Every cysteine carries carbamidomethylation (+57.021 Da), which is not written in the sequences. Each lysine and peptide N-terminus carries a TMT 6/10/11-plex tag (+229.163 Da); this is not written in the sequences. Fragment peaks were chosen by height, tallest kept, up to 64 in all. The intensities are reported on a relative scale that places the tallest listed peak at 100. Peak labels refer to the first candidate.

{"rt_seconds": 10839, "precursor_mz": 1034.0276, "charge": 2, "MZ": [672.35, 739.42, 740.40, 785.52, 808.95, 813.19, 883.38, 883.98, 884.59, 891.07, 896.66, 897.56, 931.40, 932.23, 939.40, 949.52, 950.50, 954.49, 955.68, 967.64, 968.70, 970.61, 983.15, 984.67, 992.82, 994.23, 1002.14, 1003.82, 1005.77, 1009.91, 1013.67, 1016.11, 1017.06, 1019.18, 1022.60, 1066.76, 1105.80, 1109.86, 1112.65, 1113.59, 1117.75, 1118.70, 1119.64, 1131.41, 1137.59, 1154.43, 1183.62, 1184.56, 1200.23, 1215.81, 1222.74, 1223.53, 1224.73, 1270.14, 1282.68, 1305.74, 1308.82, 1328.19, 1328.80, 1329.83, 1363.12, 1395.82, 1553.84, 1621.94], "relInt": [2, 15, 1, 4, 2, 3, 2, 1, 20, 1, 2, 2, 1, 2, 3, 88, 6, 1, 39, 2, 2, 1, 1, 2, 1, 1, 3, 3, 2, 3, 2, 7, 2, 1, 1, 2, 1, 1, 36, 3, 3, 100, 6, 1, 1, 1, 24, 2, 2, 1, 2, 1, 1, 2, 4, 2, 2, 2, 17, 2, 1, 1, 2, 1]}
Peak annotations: b8 at 1118.70, y9 at 949.52, b7 at 955.68, y10 at 1112.65, y11 at 1183.62, b6 at 884.59, b10 at 1328.80, y7 at 739.42, b8 isotope at 1119.64, y9 isotope at 950.50, y12 at 1282.68, b5 at 785.52, y10 isotope at 1113.59, y11 isotope at 1184.56, b10 isotope at 1329.83, y7 isotope at 740.40
First choice: DTPELVAYPLPQASSSY - 0.99
Chemical formula: C91[13C]4H144N19[15N]O31
Theoretical neutral mass: 2066.0411 Da
Matched intensity: 80%
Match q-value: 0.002
Protein: Heterogeneous nuclear ribonucleoprotein L-like (HNRNPLL, Q8WVV9)
Residues: 310-326
Precursor neutral mass: 2066.041 Da
Peptide ends: one end was not made by the enzyme

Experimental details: Taxon: Homo sapiens. Sample details: run type: fraction series; strain: Jurkat; material: cells; health: T-cell acute lymphoblastic leukemia cell line; time: 4 hours; tmt channels: vehicle (DMSO) x3, ALV1 1 µM, ALV2 1 µM; fraction: 21. Digestion of the proteins employed trypsin. The measurements used Orbitrap Fusion Lumos as the mass spectrometer and CID for fragmentation. Fragment m/z values are accurate only to about 0.5.